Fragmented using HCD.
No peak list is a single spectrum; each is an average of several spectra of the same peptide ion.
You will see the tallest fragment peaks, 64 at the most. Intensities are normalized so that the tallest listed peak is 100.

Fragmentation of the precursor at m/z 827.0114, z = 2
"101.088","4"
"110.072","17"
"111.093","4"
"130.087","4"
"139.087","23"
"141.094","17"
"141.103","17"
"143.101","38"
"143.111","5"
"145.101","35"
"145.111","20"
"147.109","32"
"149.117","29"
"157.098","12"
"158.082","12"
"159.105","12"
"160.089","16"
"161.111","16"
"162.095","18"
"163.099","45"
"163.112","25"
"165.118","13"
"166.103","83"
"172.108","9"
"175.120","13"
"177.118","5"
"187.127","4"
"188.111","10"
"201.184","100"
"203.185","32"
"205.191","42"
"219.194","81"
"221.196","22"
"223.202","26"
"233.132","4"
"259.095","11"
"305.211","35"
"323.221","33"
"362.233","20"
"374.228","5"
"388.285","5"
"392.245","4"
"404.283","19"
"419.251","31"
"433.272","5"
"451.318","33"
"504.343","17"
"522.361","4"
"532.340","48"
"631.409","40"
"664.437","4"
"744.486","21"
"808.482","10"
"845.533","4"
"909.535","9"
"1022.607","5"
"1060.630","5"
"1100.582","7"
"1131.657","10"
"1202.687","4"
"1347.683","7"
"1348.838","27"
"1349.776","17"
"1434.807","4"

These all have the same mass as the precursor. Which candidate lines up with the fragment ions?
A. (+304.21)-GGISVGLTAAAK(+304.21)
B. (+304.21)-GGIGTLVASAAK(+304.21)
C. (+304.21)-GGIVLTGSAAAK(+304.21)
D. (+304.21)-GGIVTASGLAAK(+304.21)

C ((+304.21)-GGIVLTGSAAAK(+304.21)). Matching b and y ions: 9 for A, 8 for B, 15 for C and 10 for D.

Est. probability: 99%
Peaks accounted for: 451.318 = y1, 522.361 = y2, 664.437 = y4, 808.482 = y6, 909.535 = y7, 1022.607 = y8, 362.233 = b1, 419.251 = b2, 532.340 = b3, 631.409 = b4, 744.486 = b5, 845.533 = b6, 1060.630 = b9, 1131.657 = b10, 1202.687 = b11, 504.343 = a3, 305.211 = intact tag